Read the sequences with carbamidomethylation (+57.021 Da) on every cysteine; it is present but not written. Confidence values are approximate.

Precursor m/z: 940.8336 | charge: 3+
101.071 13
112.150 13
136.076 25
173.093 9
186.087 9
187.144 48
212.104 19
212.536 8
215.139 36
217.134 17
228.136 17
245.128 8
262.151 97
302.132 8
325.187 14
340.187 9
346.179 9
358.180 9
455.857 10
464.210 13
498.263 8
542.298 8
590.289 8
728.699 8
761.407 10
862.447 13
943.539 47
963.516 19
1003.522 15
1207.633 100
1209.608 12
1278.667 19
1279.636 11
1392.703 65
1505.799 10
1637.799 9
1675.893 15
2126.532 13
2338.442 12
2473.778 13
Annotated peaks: Y immonium at 136.076; internal TA at 173.093; internal NA at 186.087; a2 at 187.144; internal PN at 212.104; b2 at 215.139; internal NL at 228.136; y2-NH3 at 245.128; y2 at 262.151; internal TAE at 302.132; internal PNL at 325.187; internal PFT at 346.179; y4 at 464.210; b5-H2O at 498.263; y7 at 761.407; y8 at 862.447; y9 at 963.516; y11 at 1207.633; y12 at 1278.667; y13 at 1392.703; y14 at 1505.799; y16 at 1675.893
Hits:
1. TITAEAAPNLYGLLNAPFTTALLSDSR - probable
Modified residues: none
Monoisotopic mass: 2819.4705 Da
Error: +3.0 ppm
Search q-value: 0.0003
Stretches of unproven order: T1-I2, T3-Y11, G12-L13, P17-F18, A21-L23, S24-D25, S26-R27

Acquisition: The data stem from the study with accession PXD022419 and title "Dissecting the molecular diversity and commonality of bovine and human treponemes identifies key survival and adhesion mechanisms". Experimental condition: organism: Treponema pedis; material: cell pellet. Proteolysis was carried out with trypsin. Mass spectrometer: Q Exactive.